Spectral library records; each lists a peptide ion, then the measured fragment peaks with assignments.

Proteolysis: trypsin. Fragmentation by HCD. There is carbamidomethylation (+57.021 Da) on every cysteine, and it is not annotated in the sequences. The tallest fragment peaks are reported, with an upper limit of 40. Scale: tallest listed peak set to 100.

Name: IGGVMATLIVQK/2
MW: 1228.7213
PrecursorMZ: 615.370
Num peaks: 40
129.103 92 y1-H2O
130.087 43 y1-NH3
131.082 29
136.076 61
147.113 100 y1
155.081 20
159.077 22
169.133 44
171.113 29 b2
175.120 20
185.166 27
200.139 22 a3
201.123 50
228.135 82 b3
233.165 78
253.094 33
258.145 44 y2-NH3
261.161 48
299.207 42 a4
310.175 44
327.201 21 b4
374.241 22 y3
381.154 45
551.260 26
589.331 22
604.306 20
663.332 20
665.300 73
736.398 51
744.382 23
764.370 22
772.496 23 y7
903.539 44 y8
950.501 29
997.496 27
1016.530 18
1017.528 27
1097.544 26
1116.627 33
1117.613 21
Estimated probability: 99%

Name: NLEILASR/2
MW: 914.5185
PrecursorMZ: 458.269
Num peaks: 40
101.071 12
102.056 15 immonium E
110.071 26
120.081 40
129.102 42
130.087 18
136.076 51
147.113 34
155.118 11
175.119 24 y1
183.114 17
186.124 9
187.108 23
187.144 26
189.088 13
197.129 26
199.181 13
200.140 100 a2
201.123 10
211.108 13 b2-NH3
215.140 12 int LE-CO
225.125 10 int LE-H2O
228.135 47 b2
235.108 21
243.133 10 int LE
258.146 12
261.156 10
276.158 13
333.189 19 y3
357.175 15 b3
446.273 46 y4
449.258 13 p-H2O^2
472.277 19
502.319 10
559.358 55 y5
670.396 13 y6-H2O
674.377 21
688.400 91 y6
701.419 11
811.475 32
Estimated probability: 98%

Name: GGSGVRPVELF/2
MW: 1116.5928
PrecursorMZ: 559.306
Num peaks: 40
120.081 90 immonium F
129.102 14
130.086 7
136.076 35
147.114 7
166.087 53 y1
169.135 6
173.129 23
175.119 4
187.145 9
199.181 5
201.124 11
215.140 12 int EL-CO
241.095 4 b4-H2O
243.134 4 int EL
249.125 15 b6-NH3^2
261.158 5 y2-H2O
279.170 12 y2
283.145 33
310.159 10
311.138 21
411.219 6 b9-H2O^2
511.194 4
514.270 7 b6
682.404 4 a8
689.370 4
710.397 7 b8
725.398 4
760.439 7 y6
802.386 5
803.385 6
811.443 15 a9
812.435 4
821.426 7 b9-H2O
839.438 100 b9
839.632 6
916.496 9
924.527 20 a10
952.522 26 b10
1003.571 5
Estimated probability: 99%